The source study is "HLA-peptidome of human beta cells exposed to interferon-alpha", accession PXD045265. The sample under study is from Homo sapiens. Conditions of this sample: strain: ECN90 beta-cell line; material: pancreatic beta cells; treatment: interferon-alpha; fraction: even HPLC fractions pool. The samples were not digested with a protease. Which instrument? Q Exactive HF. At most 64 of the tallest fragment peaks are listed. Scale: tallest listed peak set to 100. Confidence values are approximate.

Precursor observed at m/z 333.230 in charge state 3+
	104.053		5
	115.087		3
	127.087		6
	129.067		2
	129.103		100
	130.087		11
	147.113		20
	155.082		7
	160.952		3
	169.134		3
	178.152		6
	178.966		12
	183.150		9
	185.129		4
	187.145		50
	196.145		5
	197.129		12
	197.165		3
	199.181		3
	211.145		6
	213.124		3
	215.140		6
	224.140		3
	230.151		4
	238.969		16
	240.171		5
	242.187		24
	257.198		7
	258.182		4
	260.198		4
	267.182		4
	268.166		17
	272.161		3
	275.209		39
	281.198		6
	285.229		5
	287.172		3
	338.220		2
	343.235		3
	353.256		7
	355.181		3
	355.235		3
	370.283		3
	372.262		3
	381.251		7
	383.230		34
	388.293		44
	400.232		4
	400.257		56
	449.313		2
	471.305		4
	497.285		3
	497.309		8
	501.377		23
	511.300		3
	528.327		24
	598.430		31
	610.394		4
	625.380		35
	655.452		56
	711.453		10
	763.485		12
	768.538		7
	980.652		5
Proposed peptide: KTLGPILKK, probability 0.99
Molecular formula: C47H88N12O11 | Theoretical neutral mass: 996.6696 Da | Matched intensity: 74% | Taxon: Homo sapiens | Residues whose order the peaks leave open: K1-T2
Peak identities: 127.087 (int GP-CO), 129.103 (y1-H2O+), 130.087 (y1-NH3+), 147.113 (y1+), 155.082 (int GP), 183.150 (int PI-CO), 187.145 (int TL-CO), 197.129 (int TL-H2O), 211.145 (int PI), 213.124 (b2-NH3+), 215.140 (int TL), 230.151 (b2+), 242.187 (int LK), 257.198 (y2-H2O+), 258.182 (y2-NH3+), 268.166 (int LGP), 272.161 (int TLG), 275.209 (y2+), 343.235 (b3+), 370.283 (y3-H2O+), 372.262 (a4+), 381.251 (int LGPI), 383.230 (b4-NH3+), 388.293 (y3+), 400.257 (b4+), 497.309 (b5+), 501.377 (y4+), 598.430 (y5+), 610.394 (b6+), 655.452 (y6+), 768.538 (y7+)